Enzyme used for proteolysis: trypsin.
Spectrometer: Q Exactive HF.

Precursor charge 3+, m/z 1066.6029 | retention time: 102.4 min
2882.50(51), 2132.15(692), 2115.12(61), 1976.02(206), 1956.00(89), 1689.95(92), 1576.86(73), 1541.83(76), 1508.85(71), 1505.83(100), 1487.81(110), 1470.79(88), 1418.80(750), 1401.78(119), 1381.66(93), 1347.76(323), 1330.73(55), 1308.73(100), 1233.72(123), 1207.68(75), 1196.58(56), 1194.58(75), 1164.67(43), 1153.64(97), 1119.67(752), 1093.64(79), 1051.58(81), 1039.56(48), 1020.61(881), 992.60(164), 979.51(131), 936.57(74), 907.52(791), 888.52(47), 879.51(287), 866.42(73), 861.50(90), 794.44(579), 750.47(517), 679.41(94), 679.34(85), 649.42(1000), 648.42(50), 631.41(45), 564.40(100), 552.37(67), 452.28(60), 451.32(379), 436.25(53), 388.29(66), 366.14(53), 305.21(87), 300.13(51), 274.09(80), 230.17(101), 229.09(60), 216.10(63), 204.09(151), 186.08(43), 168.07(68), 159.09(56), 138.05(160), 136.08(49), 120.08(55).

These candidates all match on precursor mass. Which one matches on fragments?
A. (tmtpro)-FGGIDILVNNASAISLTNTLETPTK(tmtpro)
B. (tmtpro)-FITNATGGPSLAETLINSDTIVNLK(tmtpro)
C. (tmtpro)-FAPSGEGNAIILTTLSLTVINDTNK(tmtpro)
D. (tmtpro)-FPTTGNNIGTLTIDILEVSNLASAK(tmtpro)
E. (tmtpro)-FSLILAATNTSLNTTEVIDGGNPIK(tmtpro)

A, that is, (tmtpro)-FGGIDILVNNASAISLTNTLETPTK(tmtpro). Matched b and y ions per candidate: 22 for A, 3 for B, 2 for C, 3 for D and 3 for E.

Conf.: high
Assignments:
ion	m/z
y_1	451.32
y_2	552.37
y_3	649.42
y_4	750.47
y_5	879.51
y_6	992.60
y_7	1093.64
y_8	1207.68
y_9	1308.73
y_11	1508.85
b_1	452.28
b_4	679.41
b_5	794.44
b_6	907.52
b_7	1020.61
b_8	1119.67
b_9	1233.72
b_10	1347.76
b_11	1418.80
b_12	1505.83
b_13	1576.86
b_14	1689.95
y_3-H2O	631.41
y_5-H2O	861.50
b_10-NH3	1330.73
b_11-NH3	1401.78
b_12-H2O	1487.81
internal TN	216.10
internal NN	229.09
internal NNA	300.13
imm F	120.08
cleaved tag	305.21